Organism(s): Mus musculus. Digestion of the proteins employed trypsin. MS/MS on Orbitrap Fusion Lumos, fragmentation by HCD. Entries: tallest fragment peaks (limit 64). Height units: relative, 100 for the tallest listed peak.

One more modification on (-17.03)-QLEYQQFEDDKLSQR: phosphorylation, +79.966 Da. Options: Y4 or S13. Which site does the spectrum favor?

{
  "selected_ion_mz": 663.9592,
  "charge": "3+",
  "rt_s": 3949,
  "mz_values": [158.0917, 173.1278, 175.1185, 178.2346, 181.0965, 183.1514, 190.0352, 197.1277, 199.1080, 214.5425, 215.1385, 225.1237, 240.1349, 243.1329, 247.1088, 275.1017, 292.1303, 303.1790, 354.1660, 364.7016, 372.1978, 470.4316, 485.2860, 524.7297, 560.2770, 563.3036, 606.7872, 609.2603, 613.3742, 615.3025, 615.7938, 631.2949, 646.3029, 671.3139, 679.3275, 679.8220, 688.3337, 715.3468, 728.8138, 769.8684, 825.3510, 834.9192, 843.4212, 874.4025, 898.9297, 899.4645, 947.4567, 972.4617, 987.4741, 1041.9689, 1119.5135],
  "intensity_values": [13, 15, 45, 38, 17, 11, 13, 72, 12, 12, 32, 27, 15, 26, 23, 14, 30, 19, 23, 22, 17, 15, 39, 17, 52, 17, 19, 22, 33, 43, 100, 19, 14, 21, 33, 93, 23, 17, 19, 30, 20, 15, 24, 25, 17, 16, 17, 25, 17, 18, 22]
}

The modification is located at S13, i.e. (-17.03)-QLEYQQFEDDKLS(+79.97)QR. Ion evidence (y4 2+ at 292.1303 and y9 2+ at 609.2603) fits S13, not Y4.

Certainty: almost certain, 99%
Explained peaks: y1 = 175.12, y2 = 303.18, y4 2+ = 292.13, y9 2+ = 609.26, b2 = 225.12, b3 = 354.17, y1-NH3 = 158.09, y3-H3PO4 = 372.20, y4-H3PO4 = 485.29, y5-H3PO4 = 613.37, y6-H3PO4 2+ = 364.70, y7-H3PO4 = 843.42, y8-H3PO4 = 972.46, y9-H3PO4 2+ = 560.28, y11-H3PO4 2+ = 688.33, y11-NH3 2+ = 728.81, y12-H3PO4 2+ = 769.87, a2 = 197.13, precursor-H3PO4 3+ = 631.29, int. LE-CO = 215.14, int. LE = 243.13